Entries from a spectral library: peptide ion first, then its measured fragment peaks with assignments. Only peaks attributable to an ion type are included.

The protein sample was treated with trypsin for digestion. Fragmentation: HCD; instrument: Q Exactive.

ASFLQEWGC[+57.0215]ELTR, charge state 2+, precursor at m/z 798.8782
120.081 (int. 75) "immonium F"
159.092 (int. 6) "immonium W"
175.119 (int. 20) "y1+"
233.165 (int. 13) "internal-FL-CO"
235.107 (int. 5) "internal-SF"
242.150 (int. 15) "internal-LQ"
258.108 (int. 10) "internal-QE"
261.160 (int. 8) "internal-FL"
276.167 (int. 14) "y2+"
288.135 (int. 80) "b3-H2O+"
306.145 (int. 44) "b3+"
348.192 (int. 5) "internal-SFL"
371.195 (int. 6) "internal-LQE"
391.235 (int. 15) "a4+"
419.229 (int. 17) "b4+"
529.278 (int. 4) "b5-H2O+"
530.257 (int. 5) "b5-NH3+"
547.290 (int. 5) "b5+"
580.761 (int. 13) "y9-H2O++"
658.315 (int. 4) "b6-H2O+"
676.332 (int. 11) "b6+"
678.323 (int. 15) "y5+"
735.346 (int. 88) "y6+"
862.413 (int. 4) "b7+"
921.425 (int. 100) "y7+"
1032.464 (int. 9) "y8-H2O+"
1050.468 (int. 91) "y8+"
1160.517 (int. 7) "y9-H2O+"
1161.500 (int. 22) "y9-NH3+"
1178.527 (int. 73) "y9+"
1291.612 (int. 18) "y10+"
Confidence in the match: near certain

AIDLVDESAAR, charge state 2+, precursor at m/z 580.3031
84.045 (int. 4) "immonium E-H2O"
86.097 (int. 100) "immonium L/I"
102.055 (int. 5) "immonium E"
157.134 (int. 92) "a2+"
175.119 (int. 13) "y1+"
185.129 (int. 40) "b2+"
185.165 (int. 11) "internal-LV-CO"
201.123 (int. 15) "internal-ID-CO"
213.160 (int. 9) "internal-LV"
229.118 (int. 16) "internal-ID"
246.155 (int. 3) "y2+"
300.155 (int. 67) "b3+"
317.192 (int. 4) "y3+"
328.186 (int. 5) "internal-DLV"
385.245 (int. 11) "a4+"
404.225 (int. 11) "y4+"
413.239 (int. 12) "b4+"
533.269 (int. 18) "y5+"
648.294 (int. 63) "y6+"
747.363 (int. 53) "y7+"
860.450 (int. 23) "y8+"
Confidence in the match: near certain

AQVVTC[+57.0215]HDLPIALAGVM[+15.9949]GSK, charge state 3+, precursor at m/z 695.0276
157.134 (int. 20) "internal-IA-CO"
172.107 (int. 20) "a2+"
183.076 (int. 27) "b2-NH3+"
183.149 (int. 27) "internal-LP-CO"
185.129 (int. 18) "internal-IA"
200.103 (int. 100) "b2+"
201.124 (int. 15) "internal-VT"
211.144 (int. 18) "internal-LP"
216.134 (int. 26) "y2-H2O+"
282.181 (int. 18) "internal-PIA"
299.171 (int. 25) "b3+"
438.199 (int. 14) "y4+"
530.294 (int. 41) "y11++"
561.275 (int. 40) "b10++"
594.292 (int. 80) "y6+"
601.329 (int. 32) "y7-CH4SO+"
617.816 (int. 15) "b11++"
653.334 (int. 19) "b12++"
665.329 (int. 79) "y7+"
714.418 (int. 24) "y8-CH4SO+"
778.414 (int. 51) "y8+"
785.454 (int. 30) "y9-CH4SO+"
849.450 (int. 65) "y9+"
892.959 (int. 16) "y17++"
942.489 (int. 29) "y18++"
995.591 (int. 13) "y11-CH4SO+"
1024.486 (int. 79) "b9+"
1059.588 (int. 34) "y11+"
1305.663 (int. 18) "b12+"
Confidence in the match: near certain

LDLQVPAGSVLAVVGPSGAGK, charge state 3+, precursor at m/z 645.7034
147.113 (int. 10) "y1+"
201.123 (int. 22) "a2+"
226.118 (int. 8) "internal-PAG"
229.118 (int. 13) "b2+"
332.193 (int. 8) "y4+"
357.177 (int. 11) "internal-DLQ"
456.244 (int. 11) "internal-DLQV"
470.259 (int. 14) "b4+"
516.276 (int. 37) "y6+"
569.330 (int. 36) "b5+"
573.299 (int. 100) "y7+"
672.368 (int. 65) "y8+"
771.437 (int. 31) "y9+"
842.475 (int. 28) "y10+"
863.459 (int. 13) "b9-H2O+"
881.474 (int. 13) "b9+"
955.553 (int. 10) "y11+"
962.531 (int. 14) "b10-H2O+"
980.545 (int. 19) "b10+"
1164.661 (int. 13) "b12+"
Confidence in the match: near certain